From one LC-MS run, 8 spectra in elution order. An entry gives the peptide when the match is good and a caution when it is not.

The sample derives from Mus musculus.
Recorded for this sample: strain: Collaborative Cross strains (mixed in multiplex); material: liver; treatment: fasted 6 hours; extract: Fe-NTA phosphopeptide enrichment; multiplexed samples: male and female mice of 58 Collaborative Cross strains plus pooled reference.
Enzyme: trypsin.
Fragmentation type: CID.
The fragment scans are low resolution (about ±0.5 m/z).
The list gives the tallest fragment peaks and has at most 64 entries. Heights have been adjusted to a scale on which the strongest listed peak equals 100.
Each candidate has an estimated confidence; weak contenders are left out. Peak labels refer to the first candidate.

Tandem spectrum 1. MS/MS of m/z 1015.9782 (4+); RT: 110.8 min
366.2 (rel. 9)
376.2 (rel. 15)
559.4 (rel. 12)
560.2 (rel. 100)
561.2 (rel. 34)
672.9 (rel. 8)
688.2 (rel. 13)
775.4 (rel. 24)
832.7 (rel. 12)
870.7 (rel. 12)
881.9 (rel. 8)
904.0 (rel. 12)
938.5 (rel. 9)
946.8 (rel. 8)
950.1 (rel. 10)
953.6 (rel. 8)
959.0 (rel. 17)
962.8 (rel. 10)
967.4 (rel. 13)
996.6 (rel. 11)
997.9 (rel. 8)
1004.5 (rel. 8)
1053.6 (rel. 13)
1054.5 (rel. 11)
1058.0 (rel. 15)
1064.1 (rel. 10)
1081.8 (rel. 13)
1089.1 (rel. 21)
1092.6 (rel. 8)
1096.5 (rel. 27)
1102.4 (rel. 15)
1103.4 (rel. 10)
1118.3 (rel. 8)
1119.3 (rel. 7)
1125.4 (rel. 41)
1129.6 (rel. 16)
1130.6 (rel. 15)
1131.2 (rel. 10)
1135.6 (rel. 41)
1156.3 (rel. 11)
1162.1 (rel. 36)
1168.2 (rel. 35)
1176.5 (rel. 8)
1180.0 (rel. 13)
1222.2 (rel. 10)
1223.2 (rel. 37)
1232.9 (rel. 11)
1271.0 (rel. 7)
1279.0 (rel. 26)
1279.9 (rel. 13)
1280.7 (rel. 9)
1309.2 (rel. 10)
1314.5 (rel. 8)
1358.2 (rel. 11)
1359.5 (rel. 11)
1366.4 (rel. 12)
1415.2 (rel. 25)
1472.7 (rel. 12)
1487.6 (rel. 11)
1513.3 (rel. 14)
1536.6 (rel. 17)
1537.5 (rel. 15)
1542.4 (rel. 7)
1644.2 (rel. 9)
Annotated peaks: 376.2 [y1+ +K(+229.16)] | 560.2 [y3+ +PS] | 688.2 [y4+ +Q] | 775.4 [y5+ +S] | 1118.3 [y8+ +QSQ] | 1089.1 [b16++] | 1279.0 [b20++] | 1358.2 [b22++ +SA] | 1536.6 [b25++ +LDQ] | 1644.2 [b27++ +SQ] | 1309.2 [b22-H3PO4++] | 1487.6 [y12-NH3+ or b25-H3PO4++] | 561.2 [y3+ isotope] | 1119.3 [y8+ isotope]
Suggested sequence: (+229.16)-EM(+15.99)PGS(+79.97)NIESS(+79.97)PEVEERPAVLSALDQSQSQPSK(+229.16) (confidence 45%); else (+229.16)-EM(+15.99)PGSNIES(+79.97)S(+79.97)PEVEERPAVLSALDQSQSQPSK(+229.16) (confidence 30%); else (+229.16)-EM(+15.99)PGS(+79.97)NIES(+79.97)SPEVEERPAVLSALDQSQSQPSK(+229.16) (confidence 10%)
Measured neutral mass: 4059.884 Da

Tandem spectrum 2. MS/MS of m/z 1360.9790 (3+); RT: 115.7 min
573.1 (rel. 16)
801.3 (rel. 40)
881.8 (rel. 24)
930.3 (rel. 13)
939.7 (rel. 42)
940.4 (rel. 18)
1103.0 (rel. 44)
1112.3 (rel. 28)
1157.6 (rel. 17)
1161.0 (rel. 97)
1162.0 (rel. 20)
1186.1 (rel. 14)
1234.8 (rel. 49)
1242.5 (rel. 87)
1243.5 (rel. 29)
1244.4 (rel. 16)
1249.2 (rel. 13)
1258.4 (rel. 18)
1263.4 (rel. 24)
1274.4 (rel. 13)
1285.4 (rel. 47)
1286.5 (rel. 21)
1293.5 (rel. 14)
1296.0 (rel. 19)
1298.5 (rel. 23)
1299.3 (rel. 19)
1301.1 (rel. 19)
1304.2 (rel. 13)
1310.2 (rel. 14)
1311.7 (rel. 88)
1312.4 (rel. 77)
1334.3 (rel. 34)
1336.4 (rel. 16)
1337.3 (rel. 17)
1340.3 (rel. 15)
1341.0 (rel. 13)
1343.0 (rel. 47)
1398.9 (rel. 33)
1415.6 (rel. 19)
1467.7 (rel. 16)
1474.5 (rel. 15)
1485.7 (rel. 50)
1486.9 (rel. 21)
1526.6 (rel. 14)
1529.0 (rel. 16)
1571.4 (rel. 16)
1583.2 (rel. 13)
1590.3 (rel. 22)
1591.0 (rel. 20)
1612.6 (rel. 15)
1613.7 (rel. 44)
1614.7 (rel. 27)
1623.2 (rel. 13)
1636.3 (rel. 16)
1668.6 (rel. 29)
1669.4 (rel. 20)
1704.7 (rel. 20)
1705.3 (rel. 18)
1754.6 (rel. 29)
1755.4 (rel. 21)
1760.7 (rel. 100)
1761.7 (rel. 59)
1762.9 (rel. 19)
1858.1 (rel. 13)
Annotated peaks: 801.3 [y6+] | 930.3 [y7+ +E] | 1242.5 [y10+ +PSQ] | 939.7 [y16++] | 1112.3 [y19++ +ESE] | 1161.0 [y20++ +P] | 1234.8 [y21++ +M(+15.99)] | 1298.5 [y22++ +Q] | 1398.9 [y24++ +SL] | 1612.6 [y28++] | 1754.6 [y31++ +PST] | 573.1 [b3+ +(+229.16)-EVD] | 1157.6 [b9+] | 1285.4 [b10+ +Q] | 1485.7 [b12+ +SL] | 1613.7 [b13+ +Q] | 1760.7 [b14+ +M(+15.99)] | 1668.6 [b30-H3PO4++] | 1243.5 [y10+ isotope] | 1286.5 [b10+ isotope] | 1486.9 [b12+ isotope] | 1614.7 [b13+ isotope] | 1761.7 [b14+ isotope]
Suggested sequence: (+229.16)-EVDPSTGELQSLQM(+15.99)PESEGPS(+79.97)SLDPSQEGPTGLK(+229.16) (confidence 35%); else (+229.16)-EVDPSTGELQSLQM(+15.99)PESEGPSS(+79.97)LDPSQEGPTGLK(+229.16) (confidence 35%); else (+229.16)-EVDPSTGELQSLQM(+15.99)PES(+79.97)EGPSSLDPSQEGPTGLK(+229.16) (confidence 10%); else (+229.16)-EVDPSTGELQSLQM(+15.99)PESEGPSSLDPS(+79.97)QEGPTGLK(+229.16) (confidence 5%)
Measured neutral mass: 4079.915 Da

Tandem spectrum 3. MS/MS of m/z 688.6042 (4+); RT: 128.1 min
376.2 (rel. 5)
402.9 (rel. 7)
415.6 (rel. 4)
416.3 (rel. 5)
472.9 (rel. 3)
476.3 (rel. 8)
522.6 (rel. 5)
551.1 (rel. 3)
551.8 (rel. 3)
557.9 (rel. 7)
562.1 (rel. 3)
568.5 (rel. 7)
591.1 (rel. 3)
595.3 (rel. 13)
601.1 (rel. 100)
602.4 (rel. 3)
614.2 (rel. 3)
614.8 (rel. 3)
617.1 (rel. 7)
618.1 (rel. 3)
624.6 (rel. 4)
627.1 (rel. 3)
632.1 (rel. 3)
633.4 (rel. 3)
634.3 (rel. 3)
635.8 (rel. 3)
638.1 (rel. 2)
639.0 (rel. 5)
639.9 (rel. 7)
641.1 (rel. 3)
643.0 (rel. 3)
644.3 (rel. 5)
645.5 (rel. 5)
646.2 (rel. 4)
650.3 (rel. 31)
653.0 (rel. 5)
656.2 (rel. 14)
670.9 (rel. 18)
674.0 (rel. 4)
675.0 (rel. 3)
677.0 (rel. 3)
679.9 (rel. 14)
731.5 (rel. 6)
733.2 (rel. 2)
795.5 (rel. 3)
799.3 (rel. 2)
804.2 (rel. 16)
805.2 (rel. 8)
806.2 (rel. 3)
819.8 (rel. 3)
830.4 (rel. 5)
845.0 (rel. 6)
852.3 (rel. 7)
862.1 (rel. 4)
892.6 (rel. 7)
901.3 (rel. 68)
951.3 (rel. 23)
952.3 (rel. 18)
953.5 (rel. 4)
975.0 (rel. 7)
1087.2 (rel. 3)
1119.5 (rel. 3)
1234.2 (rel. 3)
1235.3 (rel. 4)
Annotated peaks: 376.2 [y1+ +K(+229.16)] | 731.5 [y11++] | 901.3 [y14++ +PNQ] | 601.1 [y14+++] | 650.3 [y15+++ +F] | 562.1 [b3+ +(+229.16)-ATC(+57.02)] | 951.3 [b6+ +ELF] | 476.3 [b6++] | 639.0 [y10-H3PO4++] | 595.3 [y14-H2O+++ or y14-NH3+++]
Suggested sequence: (+229.16)-ATC(+57.02)ELFPNQSFLASGSS(+79.97)IRK(+229.16) (confidence 45%); else (+229.16)-ATC(+57.02)ELFPNQSFLAS(+79.97)GSSIRK(+229.16) (confidence 25%); else (+229.16)-ATC(+57.02)ELFPNQSFLASGS(+79.97)SIRK(+229.16) (confidence 25%)
Measured neutral mass: 2750.388 Da

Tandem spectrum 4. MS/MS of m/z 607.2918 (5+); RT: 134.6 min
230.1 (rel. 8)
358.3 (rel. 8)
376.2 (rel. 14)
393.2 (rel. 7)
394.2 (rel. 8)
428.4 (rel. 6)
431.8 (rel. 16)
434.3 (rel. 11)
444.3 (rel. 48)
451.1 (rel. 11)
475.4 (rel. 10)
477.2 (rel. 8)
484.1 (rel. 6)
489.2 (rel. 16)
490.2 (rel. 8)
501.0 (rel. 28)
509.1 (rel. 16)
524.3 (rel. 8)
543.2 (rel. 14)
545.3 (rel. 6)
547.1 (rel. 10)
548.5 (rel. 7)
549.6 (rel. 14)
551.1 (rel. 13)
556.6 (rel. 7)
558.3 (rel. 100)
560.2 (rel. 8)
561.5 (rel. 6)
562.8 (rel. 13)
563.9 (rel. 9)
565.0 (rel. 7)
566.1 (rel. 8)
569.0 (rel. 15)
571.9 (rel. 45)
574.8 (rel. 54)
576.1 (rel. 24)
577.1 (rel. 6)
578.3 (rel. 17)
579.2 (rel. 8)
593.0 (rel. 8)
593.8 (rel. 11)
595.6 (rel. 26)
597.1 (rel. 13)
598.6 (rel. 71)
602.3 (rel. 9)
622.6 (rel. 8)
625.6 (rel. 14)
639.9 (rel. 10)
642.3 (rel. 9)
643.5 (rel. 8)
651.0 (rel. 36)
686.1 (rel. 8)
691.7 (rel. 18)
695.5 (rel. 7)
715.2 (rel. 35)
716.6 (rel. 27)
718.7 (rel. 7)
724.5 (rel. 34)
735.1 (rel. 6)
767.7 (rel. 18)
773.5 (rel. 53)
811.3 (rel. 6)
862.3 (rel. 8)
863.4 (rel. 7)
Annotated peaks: 376.2 [y1+ +K(+229.16)] | 477.2 [y2+ +T] | 444.3 [y6++] | 651.0 [y9++ +WNI] | 724.5 [y16+++] | 773.5 [y17+++ +F] | 489.2 [b3+ +(+229.16)-TSA] | 602.3 [b4+ +L] | 715.2 [b5+ +L] | 862.3 [b6+ +F] | 558.3 [y12+++ or y8++]
Suggested sequence: (+229.16)-TSALLFSS(+79.97)DEEDQWNIADSHTK(+229.16) (confidence 55%); else (+229.16)-TSALLFS(+79.97)SDEEDQWNIADSHTK(+229.16) (confidence 25%); else (+229.16)-TSALLFSSDEEDQWNIADS(+79.97)HTK(+229.16) (confidence 15%)
Measured neutral mass: 3031.423 Da

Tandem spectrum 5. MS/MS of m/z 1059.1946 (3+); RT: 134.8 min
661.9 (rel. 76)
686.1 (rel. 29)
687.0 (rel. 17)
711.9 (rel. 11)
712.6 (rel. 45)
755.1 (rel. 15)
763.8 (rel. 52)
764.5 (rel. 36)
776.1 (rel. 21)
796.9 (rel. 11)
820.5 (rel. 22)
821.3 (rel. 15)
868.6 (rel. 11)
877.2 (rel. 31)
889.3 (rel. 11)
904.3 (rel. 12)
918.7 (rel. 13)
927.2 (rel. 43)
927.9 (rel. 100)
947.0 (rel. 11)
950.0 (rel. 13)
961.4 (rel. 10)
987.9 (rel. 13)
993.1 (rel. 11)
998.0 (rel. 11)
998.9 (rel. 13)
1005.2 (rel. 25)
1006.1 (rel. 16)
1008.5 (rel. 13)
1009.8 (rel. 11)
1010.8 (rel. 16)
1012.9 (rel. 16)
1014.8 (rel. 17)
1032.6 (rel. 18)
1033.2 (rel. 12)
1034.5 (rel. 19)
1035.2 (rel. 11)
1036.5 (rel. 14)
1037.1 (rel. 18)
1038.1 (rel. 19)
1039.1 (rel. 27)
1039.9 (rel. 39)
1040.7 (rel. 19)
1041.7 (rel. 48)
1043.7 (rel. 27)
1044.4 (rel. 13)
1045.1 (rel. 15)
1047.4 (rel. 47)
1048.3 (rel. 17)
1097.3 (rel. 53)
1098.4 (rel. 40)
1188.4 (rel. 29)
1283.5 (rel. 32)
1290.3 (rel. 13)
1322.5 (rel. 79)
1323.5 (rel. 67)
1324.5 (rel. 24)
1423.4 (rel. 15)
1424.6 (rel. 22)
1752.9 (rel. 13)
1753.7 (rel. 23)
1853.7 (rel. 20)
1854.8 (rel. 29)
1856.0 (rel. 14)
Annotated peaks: 776.1 [y6+] | 1097.3 [y9+ +GPS(+79.97)] | 661.9 [y11++ +PQ] | 1423.4 [y12+ +T] | 947.0 [y16++] | 686.1 [b4+] | 1283.5 [b10+] | 763.8 [b12++ +NE] | 820.5 [b13++ +L] | 1752.9 [b14+ +L] | 877.2 [b14++] | 1853.7 [b15+ +T] | 927.9 [b15++] | 1047.4 [y19-H3PO4++] | 1039.9 [y18++ or b17++] | 1322.5 [y11+ or b22++] | 1098.4 [y9+ isotope]
Suggested sequence: (+229.16)-QQEAPSNLSVNELLTPQGPS(+79.97)PFTQQR (confidence 85%)
Calculated monoisotopic mass: 3174.5550 Da
Backbone bonds with an ion: 8 of 25
Measured neutral mass: 3174.562 Da

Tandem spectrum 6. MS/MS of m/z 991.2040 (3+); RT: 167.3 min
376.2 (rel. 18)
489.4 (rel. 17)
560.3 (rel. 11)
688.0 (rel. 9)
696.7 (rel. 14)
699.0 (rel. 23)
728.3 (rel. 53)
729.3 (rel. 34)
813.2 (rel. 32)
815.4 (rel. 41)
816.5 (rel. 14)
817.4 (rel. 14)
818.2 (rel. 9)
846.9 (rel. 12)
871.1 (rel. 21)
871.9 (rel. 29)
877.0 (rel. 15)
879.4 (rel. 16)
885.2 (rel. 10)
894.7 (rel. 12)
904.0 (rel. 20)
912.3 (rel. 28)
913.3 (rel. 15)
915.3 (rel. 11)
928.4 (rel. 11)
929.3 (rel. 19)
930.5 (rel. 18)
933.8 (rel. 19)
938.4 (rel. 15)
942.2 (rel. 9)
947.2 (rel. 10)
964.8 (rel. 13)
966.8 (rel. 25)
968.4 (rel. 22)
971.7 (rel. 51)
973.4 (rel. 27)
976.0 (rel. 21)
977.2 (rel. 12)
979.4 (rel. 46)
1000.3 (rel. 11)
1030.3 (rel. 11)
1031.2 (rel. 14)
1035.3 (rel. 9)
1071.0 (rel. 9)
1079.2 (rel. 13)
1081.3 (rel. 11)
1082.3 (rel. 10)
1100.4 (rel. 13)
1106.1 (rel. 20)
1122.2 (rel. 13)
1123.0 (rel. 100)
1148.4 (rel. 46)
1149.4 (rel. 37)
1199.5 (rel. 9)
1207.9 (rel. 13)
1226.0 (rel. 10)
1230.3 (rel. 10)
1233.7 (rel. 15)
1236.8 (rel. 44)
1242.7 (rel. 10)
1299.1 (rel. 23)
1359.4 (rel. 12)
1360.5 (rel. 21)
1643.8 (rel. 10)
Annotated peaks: 376.2 [y1+ +K(+229.16)] | 560.3 [y3+ +AL] | 728.3 [y5+ +PA] | 815.4 [y6+ +S] | 929.3 [y7+ +N] | 1035.3 [b7+] | 1148.4 [b8+ +L] | 1359.4 [b10+ +PN] | 928.4 [b15++] | 971.7 [b16++ +S] | 1079.2 [b18++ +TN] | 1123.0 [b19++ +S] | 1643.8 [b14-H3PO4+] | 973.4 [b17-H3PO4++] | 816.5 [y6+ isotope] | 1149.4 [b8+ isotope]
Suggested sequence: (+229.16)-LPS(+79.97)QGNELPNPSVVLSTNSPAALK(+229.16) (confidence 80%); else (+229.16)-LPSQGNELPNPS(+79.97)VVLSTNSPAALK(+229.16) (confidence 10%)
Measured neutral mass: 2970.590 Da

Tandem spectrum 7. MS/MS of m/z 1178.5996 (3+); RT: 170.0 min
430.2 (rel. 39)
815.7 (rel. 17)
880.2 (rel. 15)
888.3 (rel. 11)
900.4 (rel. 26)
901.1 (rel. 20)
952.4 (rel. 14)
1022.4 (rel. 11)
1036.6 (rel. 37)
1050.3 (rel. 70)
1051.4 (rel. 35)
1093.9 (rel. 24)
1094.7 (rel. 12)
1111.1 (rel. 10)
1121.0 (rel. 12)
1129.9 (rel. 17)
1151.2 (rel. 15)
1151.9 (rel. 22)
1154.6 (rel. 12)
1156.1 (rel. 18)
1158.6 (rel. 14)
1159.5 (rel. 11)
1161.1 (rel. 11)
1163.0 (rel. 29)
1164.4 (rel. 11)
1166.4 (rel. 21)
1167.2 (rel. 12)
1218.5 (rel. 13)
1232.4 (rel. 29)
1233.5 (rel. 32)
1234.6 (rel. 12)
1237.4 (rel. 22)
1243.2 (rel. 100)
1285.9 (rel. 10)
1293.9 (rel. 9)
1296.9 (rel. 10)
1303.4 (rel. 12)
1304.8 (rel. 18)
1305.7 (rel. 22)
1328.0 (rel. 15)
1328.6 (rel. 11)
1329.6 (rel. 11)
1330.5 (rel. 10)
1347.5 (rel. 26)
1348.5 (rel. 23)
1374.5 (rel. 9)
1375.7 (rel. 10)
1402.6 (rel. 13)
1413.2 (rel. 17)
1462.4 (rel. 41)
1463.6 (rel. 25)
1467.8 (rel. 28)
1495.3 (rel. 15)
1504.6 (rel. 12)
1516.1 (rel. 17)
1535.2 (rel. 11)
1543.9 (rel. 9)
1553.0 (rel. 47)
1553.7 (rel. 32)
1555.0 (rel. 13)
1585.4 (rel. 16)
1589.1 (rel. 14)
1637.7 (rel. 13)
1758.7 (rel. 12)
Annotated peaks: 430.2 [y4+] | 1022.4 [y10+] | 1232.4 [y12+ +PL] | 1303.4 [y13+ +A] | 1374.5 [y14+ +A] | 815.7 [y17++ +PSA] | 1036.6 [y22++] | 1093.9 [y23++ +D] | 1328.0 [y28++] | 880.2 [b6+] | 1050.3 [b8+ +GL] | 1347.5 [b11+ +PSI] | 1462.4 [b12+ +D] | 1467.8 [b28++] | 1553.0 [b30++ +GI] | 1233.5 [y26-H2O++] | 1329.6 [b11-H2O+] | 952.4 [b18-H3PO4++ or b8-H3PO4+] | 1051.4 [b8+ isotope] | 1330.5 [b11-H2O+ isotope] | 1348.5 [b11+ isotope]
Suggested sequence: (+229.16)-VSTS(+79.97)PVGLPSIDPSGNSPSAAAPLTSFSGIPGTR (confidence 70%); else (+229.16)-VS(+79.97)TSPVGLPSIDPSGNSPSAAAPLTSFSGIPGTR (confidence 15%); else (+229.16)-VST(+79.97)SPVGLPSIDPSGNSPSAAAPLTSFSGIPGTR (confidence 5%)
Measured neutral mass: 3532.777 Da

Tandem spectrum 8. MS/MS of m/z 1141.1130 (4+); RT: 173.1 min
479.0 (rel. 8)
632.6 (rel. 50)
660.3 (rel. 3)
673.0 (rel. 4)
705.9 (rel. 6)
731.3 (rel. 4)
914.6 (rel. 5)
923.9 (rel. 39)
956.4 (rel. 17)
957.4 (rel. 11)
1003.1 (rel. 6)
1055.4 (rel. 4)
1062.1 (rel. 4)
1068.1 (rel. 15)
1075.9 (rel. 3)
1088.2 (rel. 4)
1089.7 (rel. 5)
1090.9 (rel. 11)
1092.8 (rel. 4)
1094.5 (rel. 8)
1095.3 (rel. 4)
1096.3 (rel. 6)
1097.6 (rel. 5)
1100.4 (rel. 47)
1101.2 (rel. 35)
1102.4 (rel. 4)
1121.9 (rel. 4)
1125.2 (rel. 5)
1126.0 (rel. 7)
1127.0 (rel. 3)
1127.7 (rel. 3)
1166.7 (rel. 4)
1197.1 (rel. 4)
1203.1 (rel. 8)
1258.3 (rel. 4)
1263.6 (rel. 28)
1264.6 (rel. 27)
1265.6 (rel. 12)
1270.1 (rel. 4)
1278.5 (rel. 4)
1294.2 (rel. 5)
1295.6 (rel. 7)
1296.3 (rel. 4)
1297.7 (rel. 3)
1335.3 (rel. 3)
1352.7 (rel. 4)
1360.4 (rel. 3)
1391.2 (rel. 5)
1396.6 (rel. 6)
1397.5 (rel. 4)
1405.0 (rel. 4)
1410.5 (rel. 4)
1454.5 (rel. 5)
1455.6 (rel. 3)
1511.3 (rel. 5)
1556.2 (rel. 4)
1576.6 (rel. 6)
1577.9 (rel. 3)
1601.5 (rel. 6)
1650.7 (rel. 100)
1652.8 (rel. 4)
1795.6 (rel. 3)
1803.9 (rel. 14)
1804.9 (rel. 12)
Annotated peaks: 660.3 [y4+] | 731.3 [y5+ +A] | 956.4 [y8+ +PGA] | 1166.7 [y10+ +PL] | 1263.6 [y11+ +P] | 632.6 [y11++] | 705.9 [y12++ +F] | 1096.3 [b8+] | 923.9 [b13++] | 1803.9 [b29++] | 1090.9 [y28-H3PO4+++] | 957.4 [y8+ isotope] | 1264.6 [y11+ isotope]
Suggested sequence: (+229.16)-FTSSQTQSPTPPK(+229.16)PPS(+79.97)PSFELGLSNFPPLPGAAGNLK(+229.16) (confidence 25%); else (+229.16)-FTSSQTQSPT(+79.97)PPK(+229.16)PPSPSFELGLSNFPPLPGAAGNLK(+229.16) (confidence 20%); else (+229.16)-FTSSQTQS(+79.97)PTPPK(+229.16)PPSPSFELGLSNFPPLPGAAGNLK(+229.16) (confidence 15%); else (+229.16)-FTSSQTQSPTPPK(+229.16)PPSPSFELGLS(+79.97)NFPPLPGAAGNLK(+229.16) (confidence 10%)
Measured neutral mass: 4560.423 Da